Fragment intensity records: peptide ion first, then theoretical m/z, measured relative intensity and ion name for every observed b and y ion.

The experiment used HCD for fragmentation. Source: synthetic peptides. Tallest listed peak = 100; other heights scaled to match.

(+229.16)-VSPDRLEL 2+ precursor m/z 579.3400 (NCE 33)
132.102 : 9 [y1] | 261.145 : 6 [y2] | 329.239 : 21 [b1] | 374.229 : 3 [y3] | 392.729 : 80 [b5(2+)] | 416.271 : 79 [b2] | 449.271 : 17 [b6(2+)] | 513.793 : 100 [b7(2+)] | 530.330 : 81 [y4] | 628.350 : 75 [b4]
742.409 : 31 [y6] | 829.441 : 14 [y7]

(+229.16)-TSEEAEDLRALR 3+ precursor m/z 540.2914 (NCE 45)
175.119 : 52 [y1] | 258.174 : 6 [y4(2+)] | 288.203 : 7 [y2] | 314.716 : 100 [y5(2+)] | 331.218 : 12 [b1] | 359.240 : 29 [y3] | 372.230 : 5 [y6(2+)] | 418.250 : 16 [b2] | 472.270 : 3 [y8(2+)] | 536.791 : 2 [y9(2+)]
547.292 : 29 [b3] | 628.425 : 3 [y5] | 630.817 : 2 [b9(2+)] | 644.828 : 2 [y11(2+)] | 676.335 : 25 [b4] | 747.372 : 7 [b5] | 876.415 : 3 [b6] | 991.442 : 8 [b7]

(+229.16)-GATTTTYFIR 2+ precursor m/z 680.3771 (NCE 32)
175.119 : 100 [y1] | 287.192 : 14 [b1] | 358.229 : 13 [b2] | 435.271 : 12 [y3] | 560.324 : 17 [b4] | 661.372 : 18 [b5] | 762.419 : 37 [b6] | 901.478 : 15 [y7] | 925.483 : 33 [b7] | 1002.525 : 14 [y8]
1072.551 : 55 [b8] | 1073.563 : 29 [y9] | 1185.635 : 22 [b9]

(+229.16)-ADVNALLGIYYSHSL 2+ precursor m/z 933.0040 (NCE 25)
110.071 : 11 [immonium H] | 301.207 : 4 [b1] | 356.193 : 26 [y3] | 416.234 : 10 [b2] | 443.225 : 19 [y4] | 515.303 : 4 [b3] | 606.288 : 12 [y5] | 629.346 : 3 [b4] | 700.383 : 6 [b5] | 769.352 : 17 [y6]
813.467 : 14 [b6] | 823.941 : 30 [b13(2+)] | 867.457 : 100 [b14(2+)] | 926.551 : 19 [b7] | 939.457 : 12 [y8] | 983.572 : 16 [b8] | 1052.541 : 4 [y9] | 1096.656 : 22 [b9] | 1259.720 : 11 [b10] | 1422.783 : 13 [b11]
1449.774 : 2 [y13] | 1509.815 : 12 [b12]

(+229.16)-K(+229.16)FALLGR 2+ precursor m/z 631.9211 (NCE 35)
175.119 : 100 [y1] | 232.140 : 18 [y2] | 345.224 : 14 [y3] | 458.309 : 10 [y4] | 459.812 : 91 [b4(2+)] | 516.354 : 75 [b5(2+)] | 529.346 : 13 [y5] | 544.865 : 44 [b6(2+)] | 587.428 : 38 [b1] | 676.414 : 35 [y6]
734.497 : 14 [b2] | 805.534 : 35 [b3] | 918.618 : 41 [b4] | 1031.702 : 27 [b5] | 1088.723 : 86 [b6]

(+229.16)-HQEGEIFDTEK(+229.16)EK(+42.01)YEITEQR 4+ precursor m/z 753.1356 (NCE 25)
248.147 : 6 [b2(2+)] | 303.178 : 10 [y2] | 312.669 : 14 [b3(2+)] | 341.180 : 15 [b4(2+)] | 367.229 : 8 [b1] | 405.701 : 100 [b5(2+)] | 462.243 : 61 [b6(2+)] | 533.268 : 26 [y4] | 535.777 : 11 [b7(2+)] | 591.646 : 9 [b11(3+)]
593.291 : 19 [b8(2+)] | 646.352 : 24 [y5] | 691.362 : 16 [b13(3+)] | 696.355 : 7 [y14(3+)] | 775.394 : 26 [y6] | 797.936 : 20 [y10(2+)] | 810.394 : 46 [b5] | 862.457 : 17 [y11(2+)] | 886.965 : 7 [b11(2+)] | 912.981 : 30 [y12(2+)]
923.478 : 27 [b6] | 938.458 : 32 [y7] | 951.486 : 10 [b12(2+)] | 970.494 : 69 [y13(2+)] | 1036.539 : 12 [b13(2+)] | 1044.028 : 73 [y14(2+)] | 1100.570 : 13 [y15(2+)] | 1193.602 : 10 [y17(2+)]

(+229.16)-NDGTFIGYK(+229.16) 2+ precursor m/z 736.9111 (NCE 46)
344.213 : 51 [b1] | 376.276 : 48 [y1] | 459.240 : 100 [b2] | 516.262 : 43 [b3] | 539.339 : 14 [y2] | 596.361 : 35 [y3] | 617.309 : 77 [b4] | 709.445 : 12 [y4] | 764.378 : 29 [b5] | 856.513 : 4 [y5]
877.462 : 5 [b6] | 934.483 : 3 [b7]

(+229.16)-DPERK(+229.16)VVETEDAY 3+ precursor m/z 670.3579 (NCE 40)
182.081 : 47 [y1] | 253.118 : 9 [y2] | 345.197 : 100 [b1] | 364.200 : 3 [b4(2+)] | 442.250 : 2 [b2] | 542.829 : 2 [b5(2+)] | 641.898 : 2 [b7(2+)] | 706.419 : 6 [b8(2+)] | 719.891 : 1 [y10(2+)] | 727.394 : 2 [b4]
756.943 : 2 [b9(2+)] | 821.464 : 3 [b10(2+)] | 832.938 : 7 [y12(2+)] | 878.978 : 10 [b11(2+)]

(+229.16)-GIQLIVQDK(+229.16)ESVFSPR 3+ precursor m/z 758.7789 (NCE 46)
175.119 : 31 [y1] | 272.172 : 28 [y2] | 287.192 : 68 [b1] | 359.204 : 12 [y3] | 400.276 : 54 [b2] | 506.272 : 9 [y4] | 528.334 : 100 [b3] | 589.840 : 11 [y8(2+)] | 605.341 : 5 [y5] | 641.418 : 62 [b4]
647.354 : 1 [y9(2+)] | 692.373 : 16 [y6] | 754.502 : 26 [b5] | 760.917 : 1 [y11(2+)] | 791.982 : 4 [b10(2+)] | 821.415 : 4 [y7] | 835.498 : 4 [b11(2+)] | 853.571 : 7 [b6] | 981.629 : 2 [b7] | 1096.656 : 5 [b8]
1178.673 : 5 [y8] | 1293.700 : 1 [y9]

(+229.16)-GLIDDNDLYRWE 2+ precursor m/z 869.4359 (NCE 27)
287.192 : 5 [b1] | 334.140 : 8 [y2] | 400.276 : 19 [b2] | 490.241 : 2 [y3] | 513.360 : 18 [b3] | 628.387 : 56 [b4] | 653.304 : 5 [y4] | 702.870 : 66 [b10(2+)] | 743.414 : 71 [b5] | 766.388 : 94 [y5]
795.909 : 40 [b11(2+)] | 857.457 : 4 [b6] | 881.415 : 4 [y6] | 972.484 : 100 [b7] | 995.458 : 79 [y7] | 1085.568 : 25 [b8] | 1110.485 : 63 [y8] | 1225.512 : 19 [y9] | 1248.631 : 16 [b9] | 1338.596 : 19 [y10]
1451.680 : 7 [y11]

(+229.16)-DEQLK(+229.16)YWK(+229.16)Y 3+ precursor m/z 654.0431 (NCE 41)
182.081 : 10 [y1] | 345.197 : 81 [b1] | 474.240 : 62 [b2] | 536.824 : 50 [b5(2+)] | 539.339 : 66 [y2] | 602.298 : 100 [b3] | 618.355 : 33 [b6(2+)] | 623.373 : 13 [y5(2+)] | 679.915 : 12 [y6(2+)] | 715.382 : 68 [b4]
725.418 : 74 [y3] | 808.466 : 18 [y8(2+)] | 888.482 : 72 [y4] | 1072.640 : 11 [b5] | 1235.704 : 12 [b6]

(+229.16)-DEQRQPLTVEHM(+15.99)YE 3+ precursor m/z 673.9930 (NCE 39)
148.060 : 5 [y1] | 311.124 : 8 [y2] | 345.197 : 16 [b1] | 379.703 : 17 [b4(2+)] | 443.733 : 13 [b5(2+)] | 458.159 : 3 [y3] | 474.240 : 13 [b2] | 492.259 : 4 [b6(2+)] | 548.801 : 15 [b7(2+)] | 595.218 : 1 [y4]
599.325 : 47 [b8(2+)] | 602.298 : 5 [b3] | 648.859 : 34 [b9(2+)] | 713.380 : 100 [b10(2+)] | 758.399 : 3 [b4] | 781.910 : 5 [b11(2+)] | 886.458 : 1 [b5] | 1197.642 : 2 [b8] | 1425.754 : 3 [b10]

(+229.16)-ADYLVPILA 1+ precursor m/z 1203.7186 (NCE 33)
203.139 : 1 [y2] | 301.207 : 3 [b1] | 413.276 : 4 [y4] | 416.234 : 26 [b2] | 579.298 : 39 [b3] | 692.382 : 100 [b4] | 791.450 : 75 [b5] | 888.503 : 4 [b6] | 1001.587 : 4 [b7] | 1114.671 : 2 [b8]